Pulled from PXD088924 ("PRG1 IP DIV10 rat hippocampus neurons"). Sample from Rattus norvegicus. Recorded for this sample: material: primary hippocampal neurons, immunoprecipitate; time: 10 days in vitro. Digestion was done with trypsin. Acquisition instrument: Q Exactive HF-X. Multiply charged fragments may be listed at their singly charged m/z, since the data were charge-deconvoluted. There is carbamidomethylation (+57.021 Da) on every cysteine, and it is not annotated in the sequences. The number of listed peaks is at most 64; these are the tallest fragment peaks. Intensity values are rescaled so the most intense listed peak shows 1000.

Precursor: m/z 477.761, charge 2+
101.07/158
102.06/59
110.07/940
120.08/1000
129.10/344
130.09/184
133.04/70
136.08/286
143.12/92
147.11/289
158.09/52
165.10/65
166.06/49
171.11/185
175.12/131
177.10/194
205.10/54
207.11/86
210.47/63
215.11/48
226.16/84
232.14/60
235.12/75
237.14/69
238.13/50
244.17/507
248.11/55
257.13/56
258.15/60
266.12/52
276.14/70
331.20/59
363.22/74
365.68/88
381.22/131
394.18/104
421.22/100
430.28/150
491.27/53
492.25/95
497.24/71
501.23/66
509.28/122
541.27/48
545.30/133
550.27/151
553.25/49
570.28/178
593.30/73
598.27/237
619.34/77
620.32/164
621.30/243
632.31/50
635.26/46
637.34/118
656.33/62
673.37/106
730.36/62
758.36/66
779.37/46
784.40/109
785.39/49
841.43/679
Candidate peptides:
1) IGFQQHPK: near certain
PTMs: none
Elemental formula: C44H67N13O11
Matched intensity: 62%
Cleavages seen: 7 of 7
From protein: TP53-binding protein 1 (Tp53bp1, F1M842)
Location: 1957-1964
Measured neutral mass: 953.507 Da
Residues the ladder does not order: none
Annotation: immonium F at 120.08, immonium H at 110.07, y7 at 841.43, y2 at 244.17, y1-H2O at 129.10, y1 at 147.11, int(GF-CO) at 177.10, b2 at 171.11, y1-NH3 at 130.09, y5-NH3 at 620.32, immonium Q at 101.07, y3 at 381.22, y4 at 509.28, y5 at 637.34, y6 at 784.40, int(QQH) at 394.18, y7++ at 421.22, y4-NH3 at 492.25, a2 at 143.12, y2-H2O at 226.16, int(HP) at 235.12, int(QQ) at 257.13, int(GF) at 205.10, y4-H2O at 491.27